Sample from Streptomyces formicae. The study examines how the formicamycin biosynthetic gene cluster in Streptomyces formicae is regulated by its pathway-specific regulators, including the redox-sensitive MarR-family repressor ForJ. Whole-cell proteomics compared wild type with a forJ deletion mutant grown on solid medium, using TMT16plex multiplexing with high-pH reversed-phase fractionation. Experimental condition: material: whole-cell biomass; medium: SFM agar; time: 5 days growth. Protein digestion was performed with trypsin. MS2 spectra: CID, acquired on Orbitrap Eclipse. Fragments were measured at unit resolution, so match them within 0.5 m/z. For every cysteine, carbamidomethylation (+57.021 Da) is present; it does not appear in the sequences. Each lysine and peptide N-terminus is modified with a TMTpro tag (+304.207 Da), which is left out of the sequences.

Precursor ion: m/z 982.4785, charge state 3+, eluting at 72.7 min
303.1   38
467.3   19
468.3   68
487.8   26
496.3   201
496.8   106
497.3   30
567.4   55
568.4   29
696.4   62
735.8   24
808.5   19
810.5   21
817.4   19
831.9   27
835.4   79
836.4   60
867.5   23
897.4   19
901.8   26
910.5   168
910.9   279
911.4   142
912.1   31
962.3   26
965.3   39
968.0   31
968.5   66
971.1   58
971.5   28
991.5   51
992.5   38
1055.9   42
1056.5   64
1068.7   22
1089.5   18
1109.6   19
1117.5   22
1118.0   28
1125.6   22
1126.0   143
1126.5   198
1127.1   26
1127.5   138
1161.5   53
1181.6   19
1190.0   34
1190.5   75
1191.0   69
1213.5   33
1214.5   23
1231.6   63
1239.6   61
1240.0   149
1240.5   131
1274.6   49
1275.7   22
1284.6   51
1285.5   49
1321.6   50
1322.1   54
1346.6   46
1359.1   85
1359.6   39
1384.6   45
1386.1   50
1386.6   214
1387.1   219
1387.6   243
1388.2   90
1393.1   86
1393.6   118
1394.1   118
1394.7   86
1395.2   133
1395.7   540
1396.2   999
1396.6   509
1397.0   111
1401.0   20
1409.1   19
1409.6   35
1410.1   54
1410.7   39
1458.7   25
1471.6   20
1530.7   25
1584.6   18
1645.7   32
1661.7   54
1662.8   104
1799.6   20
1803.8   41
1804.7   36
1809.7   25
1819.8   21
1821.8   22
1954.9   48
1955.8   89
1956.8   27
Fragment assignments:
- 467.3: y3 +YER
- 835.4: y7
- 991.5: y8 +R
- 496.3: y8^2
- 1661.7: y14
- 1819.8: y16 +SA
- 910.9: y16^2
- 968.0: y17^2 +D
- 1068.7: y19^2 +SN
- 1126.0: y20^2 +N
- 1190.0: y21^2 +E
- 1239.6: y22^2 +V
- 468.3: b1 +Y
- 567.4: b2 +V
- 696.4: b3 +E
- 810.5: b4 +N
- 897.4: b5 +S
- 1126.5: b7 +ND
- 1213.5: b8 +S
- 1284.6: b9 +A
- 1954.9: b15
- 1055.9: b16^2 +R
- 1240.5: b20^2
- 1321.6: b21^2 +Y
- 1386.6: b22^2 +E
- 992.5: y8 isotope
- 1214.5: b8 isotope
- 1285.5: b9 isotope
Proposed peptide: YVENSNDSAWLANADRPITGYER - 99%
Mods: only the fixed ones
Precursor error: -4.7 ppm
Backbone bonds with an ion: 14 of 22
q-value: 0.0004
Order taken from the database: W10-D15, P17-G20